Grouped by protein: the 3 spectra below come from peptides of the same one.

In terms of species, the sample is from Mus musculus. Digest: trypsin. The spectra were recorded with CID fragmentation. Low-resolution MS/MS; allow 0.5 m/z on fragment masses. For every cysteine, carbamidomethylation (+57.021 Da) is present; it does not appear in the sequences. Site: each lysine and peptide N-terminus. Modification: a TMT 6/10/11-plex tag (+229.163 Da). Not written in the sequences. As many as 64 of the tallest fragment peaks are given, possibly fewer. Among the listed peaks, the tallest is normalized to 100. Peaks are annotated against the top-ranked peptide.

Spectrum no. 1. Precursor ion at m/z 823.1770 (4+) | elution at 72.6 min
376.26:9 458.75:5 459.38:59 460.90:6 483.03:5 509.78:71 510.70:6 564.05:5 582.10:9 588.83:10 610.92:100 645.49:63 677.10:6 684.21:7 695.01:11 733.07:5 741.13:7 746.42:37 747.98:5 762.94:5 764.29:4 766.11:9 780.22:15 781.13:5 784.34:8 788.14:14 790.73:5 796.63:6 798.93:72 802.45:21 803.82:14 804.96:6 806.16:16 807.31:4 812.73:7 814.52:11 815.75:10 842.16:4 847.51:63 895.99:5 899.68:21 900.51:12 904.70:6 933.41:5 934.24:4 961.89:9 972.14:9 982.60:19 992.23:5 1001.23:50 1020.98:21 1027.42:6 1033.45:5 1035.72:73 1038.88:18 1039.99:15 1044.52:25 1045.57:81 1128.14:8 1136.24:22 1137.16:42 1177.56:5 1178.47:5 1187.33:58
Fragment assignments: 376.26 [y1], 459.38 [y4++], 509.78 [b6++], 588.83 [y7++], 610.92 [b8++], 645.49 [y8++], 746.42 [y10++], 798.93 [b11++], 803.82 [y11++], 847.51 [y12++], 899.68 [y4-H2O or b13++], 961.89 [y14++], 982.60 [y22+++], 1001.23 [b15++], 1035.72 [y15++], 1187.33 [b19++]
Peptide: DSGKGDSDFNDSDSDISGDALKK 0.99

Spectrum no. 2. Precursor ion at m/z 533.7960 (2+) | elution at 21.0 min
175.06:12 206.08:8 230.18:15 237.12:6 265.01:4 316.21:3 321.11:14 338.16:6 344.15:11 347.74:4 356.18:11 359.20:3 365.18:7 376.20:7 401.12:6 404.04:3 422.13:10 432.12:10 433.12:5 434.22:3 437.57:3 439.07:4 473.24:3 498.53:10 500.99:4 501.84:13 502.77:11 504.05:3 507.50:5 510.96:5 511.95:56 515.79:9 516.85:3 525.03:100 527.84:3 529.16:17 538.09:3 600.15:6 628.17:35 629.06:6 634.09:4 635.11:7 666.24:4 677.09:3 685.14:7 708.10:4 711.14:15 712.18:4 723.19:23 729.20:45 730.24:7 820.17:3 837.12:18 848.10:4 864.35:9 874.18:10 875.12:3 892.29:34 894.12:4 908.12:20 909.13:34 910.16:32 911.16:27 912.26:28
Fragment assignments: 175.06 [y1], 338.16 [y2], 344.15 [b1], 401.12 [b2], 422.13 [y3-NH3], 439.07 [y3], 525.03 [parent-H2O++], 529.16 [b3], 538.09 [y4], 628.17 [b4], 629.06 [b4 isotope], 666.24 [y5], 711.14 [b5-H2O], 723.19 [y6], 729.20 [b5], 730.24 [b5 isotope], 864.35 [a6], 892.29 [b6]
Peptide: NGQVTYR 0.99

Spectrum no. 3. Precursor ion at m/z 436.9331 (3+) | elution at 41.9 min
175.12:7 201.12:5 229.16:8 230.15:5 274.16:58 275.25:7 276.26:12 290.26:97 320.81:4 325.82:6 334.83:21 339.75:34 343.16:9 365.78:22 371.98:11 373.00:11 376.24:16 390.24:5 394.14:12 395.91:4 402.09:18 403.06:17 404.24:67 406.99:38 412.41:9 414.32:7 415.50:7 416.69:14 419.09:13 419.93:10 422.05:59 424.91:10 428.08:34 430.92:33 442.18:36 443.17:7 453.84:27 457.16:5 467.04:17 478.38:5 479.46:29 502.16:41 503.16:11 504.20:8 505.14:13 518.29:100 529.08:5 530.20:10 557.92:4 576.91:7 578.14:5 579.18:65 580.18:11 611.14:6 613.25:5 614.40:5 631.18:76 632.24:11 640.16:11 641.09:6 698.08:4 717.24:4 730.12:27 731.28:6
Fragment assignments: 175.12 [y1], 274.16 [y2], 290.26 [b3++], 339.75 [b4++], 343.16 [b1], 365.78 [y6++], 403.06 [y3], 404.24 [b5++], 430.92 [parent-H2O+++], 442.18 [b2], 443.17 [b2 isotope], 453.84 [b6++], 502.16 [y4], 503.16 [y4 isotope], 518.29 [b7++], 579.18 [b3], 580.18 [b3 isotope], 631.18 [y5], 632.24 [y5 isotope], 730.12 [y6], 731.28 [y6 isotope]
Peptide: LVHVEVEVR 0.99

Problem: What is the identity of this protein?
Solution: Protocadherin-8 (Pcdh8, Q7TSK3).

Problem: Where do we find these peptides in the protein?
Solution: LVHVEVEVR (118-126), NGQVTYR (529-535), DSGKGDSDFNDSDSDISGDALKK (915-937).

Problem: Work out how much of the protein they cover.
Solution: The sequence coverage is 39 of 1070 residues, equal to 4%.